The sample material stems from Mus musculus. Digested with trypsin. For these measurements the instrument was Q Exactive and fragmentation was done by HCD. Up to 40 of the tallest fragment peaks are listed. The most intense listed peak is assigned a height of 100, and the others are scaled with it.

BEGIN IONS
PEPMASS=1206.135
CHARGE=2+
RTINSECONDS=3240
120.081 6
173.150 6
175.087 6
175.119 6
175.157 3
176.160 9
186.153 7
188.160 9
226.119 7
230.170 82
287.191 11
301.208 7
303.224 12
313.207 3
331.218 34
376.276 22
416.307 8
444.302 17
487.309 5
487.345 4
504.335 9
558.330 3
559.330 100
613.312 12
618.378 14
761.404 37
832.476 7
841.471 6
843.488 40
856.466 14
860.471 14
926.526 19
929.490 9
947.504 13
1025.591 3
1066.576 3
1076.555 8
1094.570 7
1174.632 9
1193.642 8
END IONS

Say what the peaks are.
y1 = 376.276; y2 = 504.335; y3 = 618.378; y5 = 843.488; b1 = 331.218; b2 = 444.302; b3 = 559.330; b4 = 761.404; b5 = 860.471; b6 = 947.504; b7 = 1094.570; b8 = 1193.642; y2-NH3 = 487.309; y6-CH4SO = 926.526; y7-CH4SO = 1025.591; b6-H2O = 929.490; b7-H2O = 1076.555; a1 = 303.224; a2 = 416.307; a5 = 832.476; a7 = 1066.576; internal-PQ = 226.119; F immonium = 120.081; whole tag = 230.170

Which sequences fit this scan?
#1 [+229.1629]-TIDW[+15.9949]VSFVEVM[+15.9949]PQNQK[+229.1629] - 0.90

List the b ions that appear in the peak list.
b1, b2, b3, b4, b5, b6, b7 and b8.

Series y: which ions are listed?
y1, y2, y3 and y5.

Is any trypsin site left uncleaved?
None were missed.

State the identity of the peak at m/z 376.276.
That's y1 at m/z 376.276, in other words the last residue (K), charge 1+.